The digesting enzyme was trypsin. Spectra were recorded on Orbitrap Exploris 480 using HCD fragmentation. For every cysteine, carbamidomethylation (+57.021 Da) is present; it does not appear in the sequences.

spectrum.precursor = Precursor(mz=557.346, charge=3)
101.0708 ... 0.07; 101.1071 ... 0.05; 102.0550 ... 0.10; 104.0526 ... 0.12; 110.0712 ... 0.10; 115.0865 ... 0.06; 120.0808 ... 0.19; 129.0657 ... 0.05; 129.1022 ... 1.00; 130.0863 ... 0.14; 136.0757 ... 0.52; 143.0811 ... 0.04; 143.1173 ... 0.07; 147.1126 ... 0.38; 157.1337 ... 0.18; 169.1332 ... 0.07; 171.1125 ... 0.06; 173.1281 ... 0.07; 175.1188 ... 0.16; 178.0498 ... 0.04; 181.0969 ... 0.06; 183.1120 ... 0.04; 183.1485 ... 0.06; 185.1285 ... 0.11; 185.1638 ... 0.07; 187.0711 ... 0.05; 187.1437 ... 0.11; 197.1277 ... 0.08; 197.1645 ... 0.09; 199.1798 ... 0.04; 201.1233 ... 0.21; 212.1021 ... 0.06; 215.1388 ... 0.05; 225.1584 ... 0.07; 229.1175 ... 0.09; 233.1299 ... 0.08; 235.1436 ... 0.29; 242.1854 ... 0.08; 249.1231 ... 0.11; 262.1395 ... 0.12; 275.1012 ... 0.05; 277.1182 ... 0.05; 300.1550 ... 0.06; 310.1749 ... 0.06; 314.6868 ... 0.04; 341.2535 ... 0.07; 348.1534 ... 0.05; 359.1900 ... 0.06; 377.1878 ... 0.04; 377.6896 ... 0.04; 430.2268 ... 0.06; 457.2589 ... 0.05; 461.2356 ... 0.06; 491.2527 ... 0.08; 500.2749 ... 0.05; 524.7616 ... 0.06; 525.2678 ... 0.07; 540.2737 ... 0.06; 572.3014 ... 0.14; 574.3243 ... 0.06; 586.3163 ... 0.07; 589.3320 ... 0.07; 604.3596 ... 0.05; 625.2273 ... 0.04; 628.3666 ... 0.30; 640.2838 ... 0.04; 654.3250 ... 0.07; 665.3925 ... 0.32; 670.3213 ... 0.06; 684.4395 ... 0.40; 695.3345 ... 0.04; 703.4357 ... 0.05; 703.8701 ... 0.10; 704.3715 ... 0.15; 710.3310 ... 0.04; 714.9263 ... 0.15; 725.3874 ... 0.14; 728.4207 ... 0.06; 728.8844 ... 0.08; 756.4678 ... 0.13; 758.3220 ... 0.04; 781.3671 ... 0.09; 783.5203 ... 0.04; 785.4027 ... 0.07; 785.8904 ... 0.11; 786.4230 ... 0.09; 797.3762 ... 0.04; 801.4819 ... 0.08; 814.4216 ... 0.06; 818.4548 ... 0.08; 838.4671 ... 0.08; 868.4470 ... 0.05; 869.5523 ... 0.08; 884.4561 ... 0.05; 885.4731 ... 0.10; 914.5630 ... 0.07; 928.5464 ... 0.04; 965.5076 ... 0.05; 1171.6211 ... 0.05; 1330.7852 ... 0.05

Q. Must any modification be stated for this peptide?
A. No, nothing to report.

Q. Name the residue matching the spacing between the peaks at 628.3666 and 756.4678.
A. The observed gap, 128.1012, agrees with the residue mass of lysine (K), 128.0950.

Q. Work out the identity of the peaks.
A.
* 147.1126 = y1
* 262.1395 = y2
* 628.3666 = y6
* 314.6868 = y6 2+
* 756.4678 = y7
* 869.5523 = y8
* 665.3925 = y12 2+
* 714.9263 = y13 2+
* 242.1854 = b2
* 341.2535 = b3
* 801.4819 = b7
* 914.5630 = b8
* 129.1022 = y1-H2O
* 130.0863 = y1-NH3
* 225.1584 = b2-NH3
* 101.1071 = a1
* 348.1534 = int(PSY)
* 461.2356 = int(PSYL)
* 574.3243 = int(PSYLL)
* 136.0757 = imm. Y

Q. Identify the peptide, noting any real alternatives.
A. KIVPSYLLKPVAVDK
Assignment confidence: 0.99